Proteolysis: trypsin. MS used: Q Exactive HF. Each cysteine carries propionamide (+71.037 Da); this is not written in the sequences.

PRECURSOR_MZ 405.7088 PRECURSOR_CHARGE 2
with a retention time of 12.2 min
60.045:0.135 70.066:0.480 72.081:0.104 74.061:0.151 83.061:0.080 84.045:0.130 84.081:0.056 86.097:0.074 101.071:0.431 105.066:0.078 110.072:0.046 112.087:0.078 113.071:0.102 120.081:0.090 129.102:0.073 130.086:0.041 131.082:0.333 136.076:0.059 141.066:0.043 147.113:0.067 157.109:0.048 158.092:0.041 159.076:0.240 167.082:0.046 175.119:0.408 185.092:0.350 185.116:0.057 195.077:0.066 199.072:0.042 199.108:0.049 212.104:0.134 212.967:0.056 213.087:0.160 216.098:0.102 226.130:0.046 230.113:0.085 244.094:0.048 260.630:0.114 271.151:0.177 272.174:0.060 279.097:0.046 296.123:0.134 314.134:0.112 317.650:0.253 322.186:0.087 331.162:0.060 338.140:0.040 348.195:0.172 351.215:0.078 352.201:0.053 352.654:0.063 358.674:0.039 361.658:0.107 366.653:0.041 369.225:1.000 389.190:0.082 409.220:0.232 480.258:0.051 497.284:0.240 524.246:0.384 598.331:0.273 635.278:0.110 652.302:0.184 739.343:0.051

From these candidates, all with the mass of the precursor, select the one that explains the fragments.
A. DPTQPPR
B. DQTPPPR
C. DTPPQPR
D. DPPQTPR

Choice A (DPTQPPR). How many b and y ions match? 8 for A, 5 for B, 5 for C and 5 for D.

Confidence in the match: 0.99
Labelled peaks: y1 175.119, y2 272.174, y3 369.225, y4 497.284, y5 598.331, y6^2 348.195, b2 213.087, b3 314.134, y1-H2O 157.109, y1-NH3 158.092, y3-H2O 351.215, y3-NH3 352.201, y4-NH3 480.258, b2-H2O 195.077, b3-H2O 296.123, a2 185.092, internal PT 199.108, internal TQ-H2O 212.104, internal TQ 230.113, immonium P 70.066, immonium T 74.061, immonium Q-NH3 84.045, immonium Q 101.071, immonium R-NH3 112.087